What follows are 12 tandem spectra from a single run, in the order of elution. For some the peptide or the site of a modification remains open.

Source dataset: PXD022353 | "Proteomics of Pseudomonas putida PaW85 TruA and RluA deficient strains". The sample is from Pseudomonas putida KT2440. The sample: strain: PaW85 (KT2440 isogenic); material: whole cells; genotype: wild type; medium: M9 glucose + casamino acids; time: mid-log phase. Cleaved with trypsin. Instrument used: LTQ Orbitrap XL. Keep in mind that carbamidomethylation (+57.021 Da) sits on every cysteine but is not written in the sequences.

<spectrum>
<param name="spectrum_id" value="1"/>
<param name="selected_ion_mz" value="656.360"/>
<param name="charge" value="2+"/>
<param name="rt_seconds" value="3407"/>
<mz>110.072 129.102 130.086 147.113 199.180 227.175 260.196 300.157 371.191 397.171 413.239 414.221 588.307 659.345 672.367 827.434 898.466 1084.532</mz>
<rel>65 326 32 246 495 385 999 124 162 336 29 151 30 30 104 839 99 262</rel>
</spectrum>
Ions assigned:
147.113,y1 +K
588.307,y5
659.345,y6 +A
827.434,y8 +PA
414.221,y8^2+
898.466,y9 +A
1084.532,y11 +AD
227.175,b2 +LL
413.239,b4 +AD
129.102,y1-H2O
130.086,y1-NH3
199.180,a2
300.157,internal LAD
371.191,internal LADA
Top candidate: LLADAPAAGQQQK selected as M+1
Estimated probability: 0.99
Taxon: Pseudomonas putida
Order not fixed by the main ion series: A3-D4, P6-A7, G9-Q12

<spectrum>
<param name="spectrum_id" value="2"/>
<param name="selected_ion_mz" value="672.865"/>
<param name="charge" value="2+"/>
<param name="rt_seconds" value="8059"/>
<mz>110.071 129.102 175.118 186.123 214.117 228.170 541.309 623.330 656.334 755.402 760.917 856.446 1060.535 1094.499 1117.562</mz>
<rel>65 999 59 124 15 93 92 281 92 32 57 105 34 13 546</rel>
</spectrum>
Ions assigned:
175.118,y1 +R
541.309,y5
656.334,y6 +D
755.402,y7 +V
856.446,y8 +T
1060.535,y10 +GF
1117.562,y11 +G
623.330,y12^2+ +K
228.170,b2 +VK
186.123,internal KG
Top candidate: VKGGFTVDVN(-nh3)GIR
Estimated probability: 0.70

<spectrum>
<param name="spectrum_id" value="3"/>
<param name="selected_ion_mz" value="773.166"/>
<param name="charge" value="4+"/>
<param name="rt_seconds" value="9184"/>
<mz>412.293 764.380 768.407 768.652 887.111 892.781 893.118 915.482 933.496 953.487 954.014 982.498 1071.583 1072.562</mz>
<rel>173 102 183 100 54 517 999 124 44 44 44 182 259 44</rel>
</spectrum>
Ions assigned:
915.482,y8
1071.583,y10 +GV
953.487,y17^2+
892.781,y26^3+
412.293,b4
768.407,p-NH3^4+
768.652,p-NH3^4+ isotope
893.118,y26^3+ isotope
Top candidate: KLGLPSTANSGGVHNLFVSHGVEDQAALIR selected as M+2
Estimated probability: 0.60

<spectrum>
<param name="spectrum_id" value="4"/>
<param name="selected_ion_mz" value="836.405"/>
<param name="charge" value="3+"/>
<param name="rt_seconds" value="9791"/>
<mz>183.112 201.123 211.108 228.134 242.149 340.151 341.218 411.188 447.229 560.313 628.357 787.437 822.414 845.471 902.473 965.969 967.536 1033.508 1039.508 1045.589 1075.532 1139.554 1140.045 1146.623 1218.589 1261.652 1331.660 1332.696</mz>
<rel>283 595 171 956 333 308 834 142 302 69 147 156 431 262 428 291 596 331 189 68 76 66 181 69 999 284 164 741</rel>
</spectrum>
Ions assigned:
628.357,y5
967.536,y8 +PLE
822.414,y15^2+
965.969,y18^2+ +TGE
1039.508,y19^2+ +F
1139.554,y21^2+ +EA
211.108,b2-H2O
340.151,b3-H2O
411.188,b4-H2O
201.123,a2
Top candidate: EVEAFTGEPHGAEGQPLEWVAPR selected as M+1
Estimated probability: 0.90
Taxon: Pseudomonas putida
Order not fixed by the main ion series: E1-V2, E3-A4, T6-E8, P9-Q15, P16-E18, W19-R23

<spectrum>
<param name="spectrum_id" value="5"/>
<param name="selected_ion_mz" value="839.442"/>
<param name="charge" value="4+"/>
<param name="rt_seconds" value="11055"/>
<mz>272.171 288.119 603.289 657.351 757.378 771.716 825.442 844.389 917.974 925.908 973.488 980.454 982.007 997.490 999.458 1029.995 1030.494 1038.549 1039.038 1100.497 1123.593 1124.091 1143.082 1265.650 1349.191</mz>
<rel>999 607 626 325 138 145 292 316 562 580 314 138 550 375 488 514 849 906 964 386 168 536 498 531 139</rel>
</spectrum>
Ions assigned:
917.974,y15^2+
982.007,y16^2+ +Q
1038.549,y17^2+ +I
1123.593,y19^2+ +GI
1349.191,y24^2+
288.119,b3 +SEA
657.351,b6 +IKQ
825.442,b8 +PA
973.488,y16-NH3^2+
1124.091,y19^2+ isotope
Top candidate: SEAIKQPAGPEGIIQMQGVNKWYGQFHVLK selected as M+1
Estimated probability: 0.60

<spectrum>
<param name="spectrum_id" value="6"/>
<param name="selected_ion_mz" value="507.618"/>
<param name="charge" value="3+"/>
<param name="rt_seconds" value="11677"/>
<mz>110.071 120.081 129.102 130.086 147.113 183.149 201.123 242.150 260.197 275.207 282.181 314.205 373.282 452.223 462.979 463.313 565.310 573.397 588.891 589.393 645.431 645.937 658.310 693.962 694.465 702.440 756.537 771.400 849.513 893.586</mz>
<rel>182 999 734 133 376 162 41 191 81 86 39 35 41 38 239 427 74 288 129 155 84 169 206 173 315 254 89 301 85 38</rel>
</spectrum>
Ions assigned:
147.113,y1 +K
260.197,y2 +L
373.282,y3 +L
573.397,y5 +SI
702.440,y6 +E
849.513,y7 +F
242.150,b2 +LQ
129.102,y1-H2O
130.086,y1-NH3
314.205,internal SIL
120.081,immonium F
Top candidate: LQTAEQFESILLK selected as M+1
Estimated probability: 0.99
Taxon: Pseudomonas putida
Order not fixed by the main ion series: L1-Q2, T3-Q6, S9-I10

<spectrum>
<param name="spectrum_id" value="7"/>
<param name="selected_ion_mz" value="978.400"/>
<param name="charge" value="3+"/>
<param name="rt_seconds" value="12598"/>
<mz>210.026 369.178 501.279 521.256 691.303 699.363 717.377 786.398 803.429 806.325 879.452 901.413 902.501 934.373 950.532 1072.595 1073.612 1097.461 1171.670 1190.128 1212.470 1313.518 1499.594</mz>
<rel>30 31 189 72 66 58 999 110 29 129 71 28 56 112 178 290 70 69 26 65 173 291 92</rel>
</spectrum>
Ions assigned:
691.303,y6
806.325,y7 +D
934.373,y8 +Q
1212.470,y10 +DY
1313.518,y11 +T
1499.594,y12 +W
Top candidate: ESAGEETDELGQWWTDYQDANDSER selected as M+2
Estimated probability: 0.90
Taxon: Pseudomonas putida
Order not fixed by the main ion series: E1-W13, D16-Y17, A20-R25

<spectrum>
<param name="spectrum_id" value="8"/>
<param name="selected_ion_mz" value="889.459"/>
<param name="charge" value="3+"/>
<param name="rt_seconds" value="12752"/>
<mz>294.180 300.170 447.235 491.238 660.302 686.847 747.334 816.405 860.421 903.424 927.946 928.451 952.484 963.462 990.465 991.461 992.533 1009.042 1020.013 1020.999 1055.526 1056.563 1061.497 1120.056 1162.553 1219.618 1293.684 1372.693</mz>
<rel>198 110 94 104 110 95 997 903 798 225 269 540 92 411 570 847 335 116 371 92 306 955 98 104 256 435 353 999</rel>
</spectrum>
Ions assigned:
491.238,y4
816.405,y7 +PLD
903.424,y8 +S
990.465,y9 +S
1061.497,y10 +A
1162.553,y11 +T
1372.693,y13 +PL
686.847,y13^2+
1293.684,b13
991.461,y9 isotope
Top candidate: IDLPAGPAQTVMVPLTASSPLDQGMR selected as M+1
Estimated probability: 0.90
Taxon: Pseudomonas putida
Order not fixed by the main ion series: I1-V13, P14-L15, P20-D22, Q23-R26

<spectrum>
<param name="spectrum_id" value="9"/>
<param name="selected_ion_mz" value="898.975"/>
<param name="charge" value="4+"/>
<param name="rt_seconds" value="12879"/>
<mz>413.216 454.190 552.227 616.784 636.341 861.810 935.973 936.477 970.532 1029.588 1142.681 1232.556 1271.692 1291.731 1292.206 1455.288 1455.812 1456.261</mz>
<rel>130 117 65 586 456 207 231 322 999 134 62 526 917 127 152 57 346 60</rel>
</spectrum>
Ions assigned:
1271.692,y12
636.341,y12^2+
935.973,y18^2+
1291.731,y24^2+
1455.288,y27^2+ +PTE
970.532,y27^3+
552.227,b5-H2O
936.477,y18^2+ isotope
Top candidate: ELDN(deam)PIPTEPLLFIKPGSCVVPAEGGFKIPAER selected as M+1
Estimated probability: 0.40
Competing matches: ELDNPIPTEPLLFIKPGSCVVPAEGGFKIPAER selected as M+2 (0.20)

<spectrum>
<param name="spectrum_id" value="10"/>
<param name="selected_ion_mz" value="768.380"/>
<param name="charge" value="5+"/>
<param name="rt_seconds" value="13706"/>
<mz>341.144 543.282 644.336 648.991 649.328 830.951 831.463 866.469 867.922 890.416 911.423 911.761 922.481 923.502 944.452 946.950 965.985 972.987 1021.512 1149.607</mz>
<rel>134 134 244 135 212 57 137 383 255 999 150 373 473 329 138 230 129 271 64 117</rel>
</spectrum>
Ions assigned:
867.922,y15^2+
972.987,y17^2+ +PL
648.991,y17^3+
543.282,b5
890.416,b16^2+
946.950,b17^2+ +I
649.328,y17^3+ isotope
Top candidate: GRSELPSYVEMSEKGEIPLDTFITHTMGLEDINK selected as M+1
Estimated probability: 0.50
Competing matches: GRSELPSYVEM(ox)AEKGEIPLDTFITHTMGLEDINK selected as M+1 (0.10)

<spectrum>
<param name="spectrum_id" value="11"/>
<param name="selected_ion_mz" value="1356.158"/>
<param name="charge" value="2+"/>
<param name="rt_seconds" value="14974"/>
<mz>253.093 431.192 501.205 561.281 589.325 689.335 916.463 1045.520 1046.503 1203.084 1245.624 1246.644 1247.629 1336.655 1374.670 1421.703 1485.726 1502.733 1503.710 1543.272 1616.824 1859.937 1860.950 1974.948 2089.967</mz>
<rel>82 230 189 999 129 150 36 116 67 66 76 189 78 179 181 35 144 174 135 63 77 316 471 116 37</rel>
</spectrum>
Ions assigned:
561.281,y5
689.335,y6 +Q
916.463,y8 +NL
1045.520,y9 +E
1245.624,y11 +TV
1374.670,y12 +E
1502.733,y13 +Q
1859.937,y16 +PFL
1485.726,y13-NH3
431.192,internal PFAD
1860.950,y16 isotope
Top candidate: AAYPFADNPFLQETVENLQPAMSR selected as M+2
Estimated probability: 0.65
Competing matches: AAYPFADN(deam)PFLQETVENLQPAMSR selected as M+1 (0.20)
Taxon: Pseudomonas putida

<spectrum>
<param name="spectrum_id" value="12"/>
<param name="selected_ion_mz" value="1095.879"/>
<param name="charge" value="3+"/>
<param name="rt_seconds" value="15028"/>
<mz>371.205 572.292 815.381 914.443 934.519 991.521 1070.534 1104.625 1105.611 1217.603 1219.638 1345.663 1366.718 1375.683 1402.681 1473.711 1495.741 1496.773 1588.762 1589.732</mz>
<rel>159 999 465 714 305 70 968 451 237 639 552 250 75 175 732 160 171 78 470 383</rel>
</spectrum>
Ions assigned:
572.292,y4
815.381,y6 +NE
914.443,y7 +V
1070.534,y9 +GV
1217.603,y10 +F
1345.663,y12 +GA
1402.681,y13 +G
1473.711,y14 +A
1588.762,y15 +D
371.205,b3 +ALW
934.519,b8
991.521,b9 +G
1104.625,b10 +L
1219.638,b11 +D
1366.718,b12 +F
1495.741,b13 +E
Top candidate: ALWIAHELGLDFESIDAGGAFGVVNEPHYR selected as M+2
Estimated probability: 0.99
Taxon: Pseudomonas putida
Order not fixed by the main ion series: A1-W3, I4-L8, S14-I15, G19-A20, G22-V23, N25-E26, P27-R30